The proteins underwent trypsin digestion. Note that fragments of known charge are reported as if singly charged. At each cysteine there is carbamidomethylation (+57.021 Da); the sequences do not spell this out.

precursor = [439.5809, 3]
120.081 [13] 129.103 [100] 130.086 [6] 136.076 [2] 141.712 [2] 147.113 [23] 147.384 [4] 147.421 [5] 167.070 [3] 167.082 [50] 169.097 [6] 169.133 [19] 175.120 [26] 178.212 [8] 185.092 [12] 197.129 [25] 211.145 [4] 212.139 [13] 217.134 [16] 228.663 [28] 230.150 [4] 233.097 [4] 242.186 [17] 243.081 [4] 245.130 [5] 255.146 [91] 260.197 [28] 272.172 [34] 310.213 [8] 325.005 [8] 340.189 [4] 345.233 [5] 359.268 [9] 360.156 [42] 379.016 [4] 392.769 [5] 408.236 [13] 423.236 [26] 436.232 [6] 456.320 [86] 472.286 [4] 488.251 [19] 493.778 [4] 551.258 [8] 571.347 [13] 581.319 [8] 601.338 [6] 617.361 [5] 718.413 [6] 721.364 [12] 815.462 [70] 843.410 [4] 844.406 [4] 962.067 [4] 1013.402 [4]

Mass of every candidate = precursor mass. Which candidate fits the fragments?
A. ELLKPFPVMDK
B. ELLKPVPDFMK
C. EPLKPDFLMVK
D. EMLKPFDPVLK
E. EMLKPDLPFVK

D: EMLKPFDPVLK. Looking at matched b and y ions, we get 1 for A, 1 for B, 2 for C, 10 for D and 6 for E.

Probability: 99%
Identified fragments: imm. F (120.081), y1-H2O (129.103), y1-NH3 (130.086), y1 (147.113), y4²⁺ (228.663), a2 (233.097), y2-H2O (242.186), b2-H2O (243.081), y2 (260.197), int. PVL (310.213), y3 (359.268), int. PFD (360.156), y7²⁺ (408.236), y4 (456.320), y8²⁺ (472.286), int. KPFD (488.251), y5 (571.347), b5-H2O (581.319), y6 (718.413), y7 (815.462), b7-H2O (843.410), b7-H2O M+1 (844.406)